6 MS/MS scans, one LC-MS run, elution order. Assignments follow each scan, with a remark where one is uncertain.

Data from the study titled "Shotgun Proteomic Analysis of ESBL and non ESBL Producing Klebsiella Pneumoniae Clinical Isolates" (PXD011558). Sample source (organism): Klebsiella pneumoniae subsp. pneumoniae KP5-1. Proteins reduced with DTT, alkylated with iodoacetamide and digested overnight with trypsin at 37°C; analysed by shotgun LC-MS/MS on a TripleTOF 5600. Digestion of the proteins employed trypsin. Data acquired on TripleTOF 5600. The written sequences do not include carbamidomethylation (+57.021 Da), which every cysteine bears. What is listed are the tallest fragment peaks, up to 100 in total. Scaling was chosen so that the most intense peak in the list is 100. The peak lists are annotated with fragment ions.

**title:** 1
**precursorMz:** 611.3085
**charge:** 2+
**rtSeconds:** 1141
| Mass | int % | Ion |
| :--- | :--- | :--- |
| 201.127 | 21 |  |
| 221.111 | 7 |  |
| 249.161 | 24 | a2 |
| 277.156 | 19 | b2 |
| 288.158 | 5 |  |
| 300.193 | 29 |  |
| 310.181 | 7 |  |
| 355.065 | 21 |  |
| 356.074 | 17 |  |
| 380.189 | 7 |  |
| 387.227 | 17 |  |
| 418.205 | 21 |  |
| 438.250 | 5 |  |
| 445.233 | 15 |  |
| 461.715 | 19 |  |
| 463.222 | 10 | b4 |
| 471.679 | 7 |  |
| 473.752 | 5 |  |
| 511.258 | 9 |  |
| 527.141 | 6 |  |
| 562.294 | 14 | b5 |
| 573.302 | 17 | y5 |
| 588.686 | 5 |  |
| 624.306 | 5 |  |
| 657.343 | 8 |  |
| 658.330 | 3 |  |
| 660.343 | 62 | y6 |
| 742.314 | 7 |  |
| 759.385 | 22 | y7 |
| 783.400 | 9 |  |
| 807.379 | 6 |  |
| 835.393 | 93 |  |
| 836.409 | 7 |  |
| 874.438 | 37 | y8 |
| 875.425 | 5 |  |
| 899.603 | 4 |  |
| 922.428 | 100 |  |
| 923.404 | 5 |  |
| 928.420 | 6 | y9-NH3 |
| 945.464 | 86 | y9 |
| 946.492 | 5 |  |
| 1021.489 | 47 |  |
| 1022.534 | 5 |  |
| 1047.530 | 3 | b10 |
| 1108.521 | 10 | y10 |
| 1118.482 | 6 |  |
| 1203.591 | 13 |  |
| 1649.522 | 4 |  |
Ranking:
#1 LYADVSQGNVR (95%)
Modified residues: none
Chemical formula: C52H84N16O18
Calculated mass: 1220.6149 Da
Mass error: -10.2 ppm
Order not fixed by the main ion series: Q7-V10

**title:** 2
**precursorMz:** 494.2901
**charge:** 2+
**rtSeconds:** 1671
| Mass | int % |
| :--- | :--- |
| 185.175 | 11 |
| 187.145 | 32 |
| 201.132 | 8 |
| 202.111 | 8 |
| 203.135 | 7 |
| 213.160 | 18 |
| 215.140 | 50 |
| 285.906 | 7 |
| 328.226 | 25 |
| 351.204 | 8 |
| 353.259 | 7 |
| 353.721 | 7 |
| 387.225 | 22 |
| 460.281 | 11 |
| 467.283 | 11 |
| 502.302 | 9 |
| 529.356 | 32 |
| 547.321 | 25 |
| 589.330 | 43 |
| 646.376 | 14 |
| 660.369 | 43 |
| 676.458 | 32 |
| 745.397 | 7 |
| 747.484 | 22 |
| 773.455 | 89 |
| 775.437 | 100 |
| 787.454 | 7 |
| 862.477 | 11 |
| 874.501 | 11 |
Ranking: unknown

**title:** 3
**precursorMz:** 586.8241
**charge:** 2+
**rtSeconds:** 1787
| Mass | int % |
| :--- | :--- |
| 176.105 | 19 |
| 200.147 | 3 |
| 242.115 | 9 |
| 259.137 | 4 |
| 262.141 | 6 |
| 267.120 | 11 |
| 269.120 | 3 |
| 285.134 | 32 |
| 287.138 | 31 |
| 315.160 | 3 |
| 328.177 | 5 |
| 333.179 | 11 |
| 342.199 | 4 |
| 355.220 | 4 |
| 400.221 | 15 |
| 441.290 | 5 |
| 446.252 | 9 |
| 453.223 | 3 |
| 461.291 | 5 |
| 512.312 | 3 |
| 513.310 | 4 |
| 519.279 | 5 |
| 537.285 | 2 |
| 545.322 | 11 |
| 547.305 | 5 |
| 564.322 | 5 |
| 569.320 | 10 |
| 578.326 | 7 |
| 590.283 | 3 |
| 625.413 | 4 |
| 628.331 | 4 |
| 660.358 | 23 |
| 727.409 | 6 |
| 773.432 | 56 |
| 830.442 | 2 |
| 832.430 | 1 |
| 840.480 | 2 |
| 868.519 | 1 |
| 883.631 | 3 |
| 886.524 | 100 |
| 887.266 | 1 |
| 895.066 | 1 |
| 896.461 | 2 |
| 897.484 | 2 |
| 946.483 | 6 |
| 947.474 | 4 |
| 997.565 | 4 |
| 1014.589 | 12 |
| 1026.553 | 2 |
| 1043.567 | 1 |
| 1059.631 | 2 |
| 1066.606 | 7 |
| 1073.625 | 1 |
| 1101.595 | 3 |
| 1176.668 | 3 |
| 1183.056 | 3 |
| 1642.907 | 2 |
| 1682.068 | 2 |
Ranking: none found

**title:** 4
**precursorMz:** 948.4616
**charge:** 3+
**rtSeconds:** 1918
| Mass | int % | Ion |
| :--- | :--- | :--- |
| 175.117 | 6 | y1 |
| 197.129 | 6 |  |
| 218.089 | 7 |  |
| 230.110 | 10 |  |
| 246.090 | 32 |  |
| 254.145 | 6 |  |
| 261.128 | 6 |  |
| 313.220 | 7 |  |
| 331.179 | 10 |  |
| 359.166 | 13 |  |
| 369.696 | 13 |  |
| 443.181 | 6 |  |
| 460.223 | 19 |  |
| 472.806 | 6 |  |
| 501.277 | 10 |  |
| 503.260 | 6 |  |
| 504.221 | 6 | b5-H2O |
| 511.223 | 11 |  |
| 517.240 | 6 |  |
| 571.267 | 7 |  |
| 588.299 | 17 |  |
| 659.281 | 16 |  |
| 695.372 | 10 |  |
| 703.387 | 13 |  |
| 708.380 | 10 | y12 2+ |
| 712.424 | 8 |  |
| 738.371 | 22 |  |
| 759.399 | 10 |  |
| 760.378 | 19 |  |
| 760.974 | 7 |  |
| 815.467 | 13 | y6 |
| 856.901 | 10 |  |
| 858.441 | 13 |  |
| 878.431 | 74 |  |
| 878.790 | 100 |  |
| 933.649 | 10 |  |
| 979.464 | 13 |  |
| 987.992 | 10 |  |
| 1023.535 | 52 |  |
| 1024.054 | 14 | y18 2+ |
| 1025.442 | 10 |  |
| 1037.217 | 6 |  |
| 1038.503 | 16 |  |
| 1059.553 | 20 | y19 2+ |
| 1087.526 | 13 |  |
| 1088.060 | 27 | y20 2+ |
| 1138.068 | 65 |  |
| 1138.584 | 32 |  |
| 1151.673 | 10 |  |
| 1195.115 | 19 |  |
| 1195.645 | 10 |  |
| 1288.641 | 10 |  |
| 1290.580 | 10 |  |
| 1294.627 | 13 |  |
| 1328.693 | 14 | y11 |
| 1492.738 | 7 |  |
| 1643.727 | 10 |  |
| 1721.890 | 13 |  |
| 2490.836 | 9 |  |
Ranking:
#1 AYAESFGAKGFAVESAEALERPCARR (90%)
Modified residues: only the fixed ones
Chemical formula: C123H191N37O39S
Calculated mass: 2842.3821 Da
Mass error: -6.7 ppm
Protein's organism: Klebsiella pneumoniae
Order not fixed by the main ion series: A1-F6, K9-E14, A16-E20, R21-R25

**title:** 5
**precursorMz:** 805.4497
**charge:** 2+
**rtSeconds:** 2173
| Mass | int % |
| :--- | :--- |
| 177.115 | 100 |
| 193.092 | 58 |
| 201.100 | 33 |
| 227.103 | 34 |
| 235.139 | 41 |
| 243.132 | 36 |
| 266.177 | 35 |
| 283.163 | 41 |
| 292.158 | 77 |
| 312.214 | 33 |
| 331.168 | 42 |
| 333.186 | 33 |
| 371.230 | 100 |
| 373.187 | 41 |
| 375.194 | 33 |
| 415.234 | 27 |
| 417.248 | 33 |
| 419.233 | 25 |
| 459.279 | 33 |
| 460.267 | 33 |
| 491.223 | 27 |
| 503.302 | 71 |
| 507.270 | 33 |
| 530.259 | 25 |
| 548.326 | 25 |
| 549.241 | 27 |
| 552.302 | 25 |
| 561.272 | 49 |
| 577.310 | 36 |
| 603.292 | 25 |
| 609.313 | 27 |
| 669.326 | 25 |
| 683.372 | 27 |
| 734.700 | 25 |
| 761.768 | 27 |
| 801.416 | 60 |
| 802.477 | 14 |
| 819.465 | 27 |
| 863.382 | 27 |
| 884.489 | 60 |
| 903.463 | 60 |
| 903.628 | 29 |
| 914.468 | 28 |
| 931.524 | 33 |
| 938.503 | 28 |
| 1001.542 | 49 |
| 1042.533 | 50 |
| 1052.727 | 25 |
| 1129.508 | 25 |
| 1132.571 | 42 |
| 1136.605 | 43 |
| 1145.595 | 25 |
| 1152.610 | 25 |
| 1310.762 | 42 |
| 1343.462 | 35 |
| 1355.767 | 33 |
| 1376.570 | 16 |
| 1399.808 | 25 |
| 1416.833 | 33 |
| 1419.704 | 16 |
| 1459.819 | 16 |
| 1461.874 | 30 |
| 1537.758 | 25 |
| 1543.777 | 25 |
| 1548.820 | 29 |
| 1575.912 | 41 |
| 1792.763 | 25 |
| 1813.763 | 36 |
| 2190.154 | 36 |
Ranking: no confident match

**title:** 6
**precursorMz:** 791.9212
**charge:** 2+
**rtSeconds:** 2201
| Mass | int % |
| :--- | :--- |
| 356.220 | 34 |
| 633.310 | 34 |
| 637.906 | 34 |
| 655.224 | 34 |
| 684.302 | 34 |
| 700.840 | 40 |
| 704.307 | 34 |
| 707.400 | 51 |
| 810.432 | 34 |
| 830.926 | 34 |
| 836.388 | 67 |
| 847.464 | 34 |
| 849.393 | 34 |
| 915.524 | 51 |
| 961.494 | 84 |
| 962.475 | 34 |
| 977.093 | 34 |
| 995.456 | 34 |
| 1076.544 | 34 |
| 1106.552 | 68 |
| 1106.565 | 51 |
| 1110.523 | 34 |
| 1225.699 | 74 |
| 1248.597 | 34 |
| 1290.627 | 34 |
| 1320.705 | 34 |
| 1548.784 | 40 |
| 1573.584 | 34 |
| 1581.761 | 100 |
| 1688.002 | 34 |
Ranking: unassigned